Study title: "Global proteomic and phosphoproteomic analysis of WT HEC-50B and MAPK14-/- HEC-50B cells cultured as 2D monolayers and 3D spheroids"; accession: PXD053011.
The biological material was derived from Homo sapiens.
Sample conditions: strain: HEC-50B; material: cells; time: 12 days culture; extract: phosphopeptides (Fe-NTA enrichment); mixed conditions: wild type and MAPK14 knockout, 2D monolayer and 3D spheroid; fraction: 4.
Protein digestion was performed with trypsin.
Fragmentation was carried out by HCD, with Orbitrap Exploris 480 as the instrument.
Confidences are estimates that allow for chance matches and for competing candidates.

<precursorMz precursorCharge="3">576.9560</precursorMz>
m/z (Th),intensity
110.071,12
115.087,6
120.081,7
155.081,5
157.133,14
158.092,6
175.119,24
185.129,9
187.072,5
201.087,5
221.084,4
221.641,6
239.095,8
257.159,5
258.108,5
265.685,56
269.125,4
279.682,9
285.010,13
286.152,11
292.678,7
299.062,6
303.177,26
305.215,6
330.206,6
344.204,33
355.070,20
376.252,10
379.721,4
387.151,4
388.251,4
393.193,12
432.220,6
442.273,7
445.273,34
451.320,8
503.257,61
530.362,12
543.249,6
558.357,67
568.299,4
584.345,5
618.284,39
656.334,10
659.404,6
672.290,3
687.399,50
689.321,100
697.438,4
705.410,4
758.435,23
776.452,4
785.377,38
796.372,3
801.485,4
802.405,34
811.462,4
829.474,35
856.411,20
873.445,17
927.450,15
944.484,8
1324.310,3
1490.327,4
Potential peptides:
#1 (+304.21)-AS(+79.97)LEAAIADAEQR: 0.99
Modified residues: a TMTpro tag on the N-terminus and phosphorylation on S2
Chemical formula: C63[13C]7H119N18[15N]2O28P
Calculated monoisotopic mass: 1727.8416 Da
Precursor error: +2.6 ppm
Explained intensity: 71%
Backbone bonds with an ion: 12 of 12
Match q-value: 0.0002
Protein's organism: Homo sapiens
Peak annotations: 689.321 = y6, 558.357 = b3-H3PO4, 503.257 = y4, 687.399 = b4-H3PO4, 618.284 = y5, 785.377 = b4, 829.474 = b6-H3PO4, 445.273 = b2-H3PO4, 802.405 = y7, 303.177 = y2, 175.119 = y1, 758.435 = b5-H3PO4, 856.411 = b5, 873.445 = y8, 927.450 = b6, 157.133 = int. AI-CO, 393.193 = y7-NH3²⁺, 286.152 = y2-NH3, 376.252 = b1, 656.334 = b3, 185.129 = int. AI, 944.484 = y9, 305.215 = cleaved tag, 158.092 = y1-NH3, 543.249 = b2, 432.220 = y3, 258.108 = int. EQ, 201.087 = int. EA, 187.072 = int. AD, 387.151 = int. ADAE, 672.290 = y6-NH3